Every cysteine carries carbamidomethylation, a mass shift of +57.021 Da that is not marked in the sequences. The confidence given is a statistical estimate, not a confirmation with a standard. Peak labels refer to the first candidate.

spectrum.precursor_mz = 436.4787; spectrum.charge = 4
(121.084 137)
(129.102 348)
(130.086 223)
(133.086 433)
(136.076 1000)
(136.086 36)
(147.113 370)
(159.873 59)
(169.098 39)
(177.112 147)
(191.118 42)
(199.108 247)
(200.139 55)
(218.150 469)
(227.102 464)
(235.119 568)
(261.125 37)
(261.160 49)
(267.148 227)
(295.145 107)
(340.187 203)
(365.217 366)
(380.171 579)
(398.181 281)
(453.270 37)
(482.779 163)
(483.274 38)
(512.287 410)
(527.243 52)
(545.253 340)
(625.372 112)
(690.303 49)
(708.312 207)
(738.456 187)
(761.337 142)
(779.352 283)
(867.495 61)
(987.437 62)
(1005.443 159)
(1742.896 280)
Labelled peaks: y1-H2O = 129.102, y1-NH3 = 130.086, immonium Y = 136.076, y1 = 147.113, int(AP) = 169.098, int(PE-CO) = 199.108, y2-H2O = 200.139, y2 = 218.150, int(PE) = 227.102, b2 = 235.119, int(PY) = 261.125, int(LF) = 261.160, int(FF-CO) = 267.148, int(FF) = 295.145, int(PEL) = 340.187, y3 = 365.217, b3-H2O = 380.171, b3 = 398.181, int(PELL) = 453.270, y8++ = 482.779, y4 = 512.287, b4-H2O = 527.243, b4 = 545.253, y5 = 625.372, b5-H2O = 690.303, b5 = 708.312, y6 = 738.456, b6-H2O = 761.337, b6 = 779.352, y7 = 867.495, b8-H2O = 987.437, b8 = 1005.443, parent = 1742.896
Match: HPYFYAPELLFFAK
P(correct): 99%
Runners-up: n/a
Mods: none | Chemical formula: C90H119N17O19 | Calculated monoisotopic mass: 1741.8868 Da | Protein: Albumin (ALB, P02768) | Protein positions: 170-183 | Order not shown by the fragments: H1-P2

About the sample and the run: Species of origin: Homo sapiens. Sample conditions: material: cerebrospinal fluid. Proteins were cut into peptides with trypsin. Acquired on Q Exactive. Charge deconvolution was applied to those fragments whose charge was readable.